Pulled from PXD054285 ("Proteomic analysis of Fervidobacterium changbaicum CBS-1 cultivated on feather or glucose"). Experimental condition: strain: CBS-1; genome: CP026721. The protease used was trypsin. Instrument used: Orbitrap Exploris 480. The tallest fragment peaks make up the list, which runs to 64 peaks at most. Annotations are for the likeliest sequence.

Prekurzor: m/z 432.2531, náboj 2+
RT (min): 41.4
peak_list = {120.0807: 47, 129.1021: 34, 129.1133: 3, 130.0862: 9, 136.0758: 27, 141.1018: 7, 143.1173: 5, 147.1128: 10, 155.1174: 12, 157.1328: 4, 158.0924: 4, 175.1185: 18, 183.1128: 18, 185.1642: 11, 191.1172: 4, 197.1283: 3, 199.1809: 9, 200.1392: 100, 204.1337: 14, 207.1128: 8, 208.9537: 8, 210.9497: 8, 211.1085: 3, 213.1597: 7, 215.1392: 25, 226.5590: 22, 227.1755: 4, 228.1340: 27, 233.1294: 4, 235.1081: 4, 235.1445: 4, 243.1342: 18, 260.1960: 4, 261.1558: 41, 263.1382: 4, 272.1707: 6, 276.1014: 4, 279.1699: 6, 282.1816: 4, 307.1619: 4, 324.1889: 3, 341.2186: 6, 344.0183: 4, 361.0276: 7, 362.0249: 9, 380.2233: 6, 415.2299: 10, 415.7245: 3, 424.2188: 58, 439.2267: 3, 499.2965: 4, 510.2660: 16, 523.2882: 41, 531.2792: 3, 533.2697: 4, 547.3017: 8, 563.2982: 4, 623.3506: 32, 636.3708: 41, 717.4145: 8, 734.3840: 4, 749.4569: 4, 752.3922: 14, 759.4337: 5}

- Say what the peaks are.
  147.11 [y1 +K] | 204.13 [y2 +G] | 261.16 [y3 +G] | 424.22 [y4 +Y] | 523.29 [y5 +V] | 636.37 [y6 +I] | 749.46 [y7 +L] | 228.13 [b2 +NL] | 341.22 [b3 +I] | 129.10 [y1-18] | 130.09 [y1-17] | 211.11 [b2-17] | 324.19 [b3-17] | 200.14 [a2] | 185.16 [internal IV-28] | 199.18 [internal LI-28] | 213.16 [internal IV] | 227.18 [internal LI] | 235.14 [internal VY-28] | 263.14 [internal VY] | 136.08 [imm Y]

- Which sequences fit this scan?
  NLIVYGGK, 99%

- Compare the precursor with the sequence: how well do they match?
  theoretical_mz=432.2529; error=+0.5 ppm.

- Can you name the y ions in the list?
  y1, y2, y3, y4, y5, y6 and y7.